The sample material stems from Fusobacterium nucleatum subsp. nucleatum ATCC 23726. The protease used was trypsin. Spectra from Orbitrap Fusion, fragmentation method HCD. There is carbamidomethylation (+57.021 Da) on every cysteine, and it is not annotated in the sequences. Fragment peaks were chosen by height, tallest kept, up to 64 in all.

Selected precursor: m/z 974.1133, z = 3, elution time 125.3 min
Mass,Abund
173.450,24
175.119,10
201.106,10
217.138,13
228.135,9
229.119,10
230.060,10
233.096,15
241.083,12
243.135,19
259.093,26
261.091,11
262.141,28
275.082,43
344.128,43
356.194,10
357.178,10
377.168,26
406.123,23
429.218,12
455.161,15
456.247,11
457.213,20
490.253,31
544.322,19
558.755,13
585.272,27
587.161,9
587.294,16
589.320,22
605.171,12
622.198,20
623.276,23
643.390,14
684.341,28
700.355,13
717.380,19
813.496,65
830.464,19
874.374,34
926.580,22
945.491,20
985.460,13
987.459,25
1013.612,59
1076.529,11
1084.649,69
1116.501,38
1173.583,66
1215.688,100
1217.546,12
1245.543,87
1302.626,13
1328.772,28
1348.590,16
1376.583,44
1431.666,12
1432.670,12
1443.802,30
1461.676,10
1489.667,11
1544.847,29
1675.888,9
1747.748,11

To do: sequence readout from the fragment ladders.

The precursor, m/z 974.1133 with charge state 3+, has neutral mass 2919.318 Da.

Start at 19.018 (water plus a proton) and follow the y series from the C-terminus:
y2 262.141: +243.123 = a gap that may be D + K, or R + S (this step gives no order)
y3 377.168: +115.027 = D
y4 490.253: +113.085 = L/I
y5 589.320: +99.067 = V
y6 717.380: +128.060 = Q
y7 830.464: +113.084 = L/I
y8 945.491: +115.027 = D
y9 1076.529: +131.038 = M
y10 1173.583: +97.054 = P
y11 1302.626: +129.043 = E
y12 1431.666: +129.040 = E
Gap between the last y ion and the whole peptide (MH+): 1488.66 = a gap, not read here

The b-ion series, read from the N-terminus, with a start of 1.007 (one proton):
b2 261.091: +260.084 = a gap that may be E + M (this step gives no order)
b? 874.374: +613.283 = a gap, not read here
b? 987.459: +113.085 = L/I
b? 1116.501: +129.042 = E
b? 1245.543: +129.042 = E
b? 1376.583: +131.040 = M
b? 1489.667: +113.084 = L/I
b? 1747.748: +258.081 = maybe E + E

So far the sequence reads <gap 260.084><gap 613.283>LEEMLEEPMDLQVLD<gap 243.123>, with masses in place of the unread parts. I and L are not distinguished.

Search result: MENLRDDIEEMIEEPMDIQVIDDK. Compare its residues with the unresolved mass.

- ME: calculated 260.083, observed 260.084
- NLRDD: calculated 613.282, observed 613.283
- DK: calculated 243.122, observed 243.123
Total: 2919.319 Da calculated, 2919.318 Da from the precursor.

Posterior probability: 99%
Annotated peaks: a(2) at 233.096, b(2) at 261.091, y(2) at 262.141, int PMD at 344.128, int ENL at 357.178, y(3) at 377.168, int DIQV at 456.247, int PMDI at 457.213, y(4) at 490.253, b(9) 2+ at 558.755, int PMDIQ at 585.272, y(10) 2+ at 587.294, y(5) at 589.320, b(10) 2+ at 623.276, int PMDIQV at 684.341, y(6)-NH3 at 700.355, y(6) at 717.380, y(7) at 830.464, b(7) at 874.374, y(8) at 945.491, b(8) at 987.459, y(9) at 1076.529, b(9) at 1116.501, y(10) at 1173.583, a(10) at 1217.546, b(10) at 1245.543, y(11) at 1302.626, a(11) at 1348.590, b(11) at 1376.583, y(12) at 1431.666, y(12) iso1 at 1432.670, a(12) at 1461.676, b(12) at 1489.667, b(14) at 1747.748